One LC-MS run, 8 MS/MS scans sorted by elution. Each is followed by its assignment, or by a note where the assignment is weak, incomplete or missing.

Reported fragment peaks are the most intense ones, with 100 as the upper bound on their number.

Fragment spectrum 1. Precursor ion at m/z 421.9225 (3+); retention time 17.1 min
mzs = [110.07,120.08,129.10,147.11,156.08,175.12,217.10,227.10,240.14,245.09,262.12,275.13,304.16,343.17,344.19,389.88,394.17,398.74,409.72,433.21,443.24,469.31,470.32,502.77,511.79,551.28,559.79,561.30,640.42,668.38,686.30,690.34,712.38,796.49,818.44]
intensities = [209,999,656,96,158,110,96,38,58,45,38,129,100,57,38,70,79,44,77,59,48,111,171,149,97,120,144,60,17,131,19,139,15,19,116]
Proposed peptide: KLPEKPKPNGR (0.90)
Observed mass: 1262.746 Da
Marked peaks: y1 175.12, y7++ 398.74, y4 443.24, y9++ 511.79, y6 668.38
Apparently also in the isolation window: FNSVKEKEER, charge 3, m/z 422.55; its peaks: b2 262.12, y2 304.16, y3 433.21, y4 561.30, y5 690.34, y6 818.44

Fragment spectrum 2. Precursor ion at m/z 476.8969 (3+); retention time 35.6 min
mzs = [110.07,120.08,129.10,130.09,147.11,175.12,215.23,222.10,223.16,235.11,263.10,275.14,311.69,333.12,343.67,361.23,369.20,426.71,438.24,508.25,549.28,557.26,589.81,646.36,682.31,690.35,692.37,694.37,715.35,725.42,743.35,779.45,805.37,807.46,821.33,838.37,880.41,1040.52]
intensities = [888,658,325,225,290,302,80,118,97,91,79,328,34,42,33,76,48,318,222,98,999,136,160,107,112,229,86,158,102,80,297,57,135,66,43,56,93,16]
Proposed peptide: DDRGLWHPYNR (0.90)
Observed mass: 1427.669 Da
Marked peaks: H immonium 110.07, y1 175.12, y4++ 275.14, y5++ 343.67, y4 549.28, b5 557.26, a6 715.35, b6 743.35, b7 880.41

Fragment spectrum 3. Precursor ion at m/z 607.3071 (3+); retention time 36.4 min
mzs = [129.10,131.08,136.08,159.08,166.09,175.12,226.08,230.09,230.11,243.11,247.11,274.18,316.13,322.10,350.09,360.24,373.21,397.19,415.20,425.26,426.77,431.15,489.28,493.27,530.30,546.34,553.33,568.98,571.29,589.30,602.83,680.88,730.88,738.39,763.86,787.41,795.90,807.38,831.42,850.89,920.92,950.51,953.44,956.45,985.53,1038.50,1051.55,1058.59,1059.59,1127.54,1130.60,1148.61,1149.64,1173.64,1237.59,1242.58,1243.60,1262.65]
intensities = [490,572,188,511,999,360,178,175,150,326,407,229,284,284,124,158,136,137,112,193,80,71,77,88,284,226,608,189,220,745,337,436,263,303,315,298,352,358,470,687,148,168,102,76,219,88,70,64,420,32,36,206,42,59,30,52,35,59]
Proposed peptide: SAADDGVSPLRGGPDIHR (0.90)
Observed mass: 1818.899 Da
Marked peaks: a2 131.08, b2 159.08, y1 175.12, b3 230.11, y3 425.26, y11++ 602.83, y13++ 680.88, y14++ 738.39, y15++ 795.90, y16++ 831.42
Apparently also in the isolation window: NQVAM(+15.99)NPTNTVFDAKR, charge 3, m/z 607.97; its peaks: b2 243.11, y4 489.28, y8 950.51, y9 1051.55, y10 1148.61, y11 1262.65

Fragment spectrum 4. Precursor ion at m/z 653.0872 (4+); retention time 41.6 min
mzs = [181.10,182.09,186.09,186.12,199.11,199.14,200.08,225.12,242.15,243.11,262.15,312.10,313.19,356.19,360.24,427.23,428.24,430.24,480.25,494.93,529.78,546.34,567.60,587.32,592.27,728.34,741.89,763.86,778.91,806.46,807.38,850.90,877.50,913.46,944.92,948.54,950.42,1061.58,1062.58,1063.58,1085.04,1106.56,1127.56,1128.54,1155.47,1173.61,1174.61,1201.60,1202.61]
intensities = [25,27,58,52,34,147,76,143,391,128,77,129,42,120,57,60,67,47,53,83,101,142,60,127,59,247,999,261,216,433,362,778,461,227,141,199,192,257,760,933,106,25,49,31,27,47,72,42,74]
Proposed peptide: VVNQGTGKDLDPNNVVIEQEERR (0.90)
Observed mass: 2608.320 Da
Marked peaks: b2 199.14, b3 313.19, y7++ 480.25, y12+++ 494.93, y8++ 529.78, y12++ 741.89, y15++ 913.46, y19++ 1085.04

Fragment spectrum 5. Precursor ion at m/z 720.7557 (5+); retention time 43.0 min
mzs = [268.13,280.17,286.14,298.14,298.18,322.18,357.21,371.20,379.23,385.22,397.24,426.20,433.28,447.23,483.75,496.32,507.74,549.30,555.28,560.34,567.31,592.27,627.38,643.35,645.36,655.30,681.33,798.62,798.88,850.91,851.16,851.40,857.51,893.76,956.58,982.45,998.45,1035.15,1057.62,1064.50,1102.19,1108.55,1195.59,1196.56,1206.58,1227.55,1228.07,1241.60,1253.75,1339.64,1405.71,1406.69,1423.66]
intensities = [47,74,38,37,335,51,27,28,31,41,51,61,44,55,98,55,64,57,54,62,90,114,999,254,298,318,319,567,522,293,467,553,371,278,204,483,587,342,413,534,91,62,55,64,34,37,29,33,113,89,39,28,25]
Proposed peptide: AKPLSPEAQPKEEAKPEAEFPDEDEETRLYR (0.60); other (0.40)
Observed mass: 3598.742 Da
Marked peaks: b3-NH3 280.17, y7++ 483.75, y16++ 998.45, y26+++ 1035.15, y8-NH3 1064.50, b22++ 1195.59, y22++ 1339.64, b13 1405.71
Apparently also in the isolation window: STPVTVVLPDTKGK, charge 2, m/z 721.42; its peaks: b3 286.14, y4 433.28, y6 645.36, y8 857.51, y9 956.58, y10 1057.62, y12 1253.75

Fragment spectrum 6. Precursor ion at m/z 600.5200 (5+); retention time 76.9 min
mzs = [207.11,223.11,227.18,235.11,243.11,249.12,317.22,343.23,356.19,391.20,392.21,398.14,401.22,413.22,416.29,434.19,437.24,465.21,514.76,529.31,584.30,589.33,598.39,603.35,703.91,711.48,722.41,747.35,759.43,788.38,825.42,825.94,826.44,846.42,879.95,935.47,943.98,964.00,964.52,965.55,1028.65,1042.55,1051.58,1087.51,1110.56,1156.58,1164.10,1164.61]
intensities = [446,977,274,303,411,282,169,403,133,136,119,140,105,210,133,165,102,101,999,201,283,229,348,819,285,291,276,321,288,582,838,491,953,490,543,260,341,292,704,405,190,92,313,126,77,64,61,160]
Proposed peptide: LIDAMKPFGVFEDEEELNHRLVVLGK (0.90)
Observed mass: 2997.564 Da
Marked peaks: b2 227.18, y3 317.22, y4 416.29, y12++ 703.91, b14-NH3++ 788.38, y14++ 825.94, y14++ 13C 826.44, y16++ 964.00, y20++ 1164.10
Apparently also in the isolation window: TAAFVLPILQK, charge 2, m/z 600.87; its peaks: b4 391.20, y5 598.39, b6 603.35, y6 711.48, y9 1028.65

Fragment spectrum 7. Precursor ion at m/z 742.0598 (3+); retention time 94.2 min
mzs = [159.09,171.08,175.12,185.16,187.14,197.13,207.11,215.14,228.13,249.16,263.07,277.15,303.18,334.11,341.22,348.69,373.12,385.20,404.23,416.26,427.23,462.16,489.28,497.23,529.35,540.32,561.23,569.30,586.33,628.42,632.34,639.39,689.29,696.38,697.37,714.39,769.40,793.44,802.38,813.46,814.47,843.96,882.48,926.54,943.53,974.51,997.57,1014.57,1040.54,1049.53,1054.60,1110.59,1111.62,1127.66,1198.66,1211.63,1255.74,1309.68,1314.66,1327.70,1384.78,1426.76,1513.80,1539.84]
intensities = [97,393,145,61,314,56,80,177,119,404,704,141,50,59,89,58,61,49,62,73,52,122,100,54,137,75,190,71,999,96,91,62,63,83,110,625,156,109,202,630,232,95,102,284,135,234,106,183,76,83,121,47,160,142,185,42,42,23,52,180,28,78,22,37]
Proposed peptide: YLSFEAEEKLAEWVLIQR (0.99)
Observed mass: 2223.158 Da
Marked peaks: W immonium 159.09, y1 175.12, a2 249.16, b2 277.15, y2 303.18, y3 416.26, y4 529.35, y5 628.42, y7 943.53, y16++ 974.51, y8 1014.57, y9 1127.66, y11 1384.78

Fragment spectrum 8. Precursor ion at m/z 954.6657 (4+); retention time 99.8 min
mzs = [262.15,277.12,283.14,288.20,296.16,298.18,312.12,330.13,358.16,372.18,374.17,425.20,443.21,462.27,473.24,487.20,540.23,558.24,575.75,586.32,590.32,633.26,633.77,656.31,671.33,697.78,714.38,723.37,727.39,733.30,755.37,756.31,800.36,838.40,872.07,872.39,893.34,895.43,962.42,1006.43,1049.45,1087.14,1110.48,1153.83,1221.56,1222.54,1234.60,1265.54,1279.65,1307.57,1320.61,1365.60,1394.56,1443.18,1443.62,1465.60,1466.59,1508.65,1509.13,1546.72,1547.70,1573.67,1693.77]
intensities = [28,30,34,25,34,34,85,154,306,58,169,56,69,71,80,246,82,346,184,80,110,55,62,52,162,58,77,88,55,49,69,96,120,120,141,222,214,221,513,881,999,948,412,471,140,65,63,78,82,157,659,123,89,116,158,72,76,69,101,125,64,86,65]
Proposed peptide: DLEEALEMGVDWSLREGYAWAEDKEHCEEYGR (0.90)
Observed mass: 3814.634 Da
Marked peaks: int(EEA-H2O) 312.12, int(EEA) 330.13, b3 358.16, int(LEE) 372.18, int(LEM) 374.17, int(LEEA) 443.21, b4 487.20, b5-H2O 540.23, b5 558.24, y9++ 575.75, y10++ 633.26, b6 671.33, y11++ 697.78, y12++ 733.30, y6 756.31, b7 800.36, y7 893.34, y24+++ 962.42, y28+++ 1110.48, y10 1265.54, y21++ 1307.57, y11 1394.56, y12 1465.60, y25++ 1508.65, b27-NH3++ 1573.67

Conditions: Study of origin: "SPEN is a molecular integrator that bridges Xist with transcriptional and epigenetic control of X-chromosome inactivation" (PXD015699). In terms of species, the sample is from Mus musculus. Experimental condition: material: nuclear extract; extract: GFP-trap immunoprecipitate. Protease: trypsin. Fragmentation was carried out by HCD, with Q Exactive HF-X as the instrument.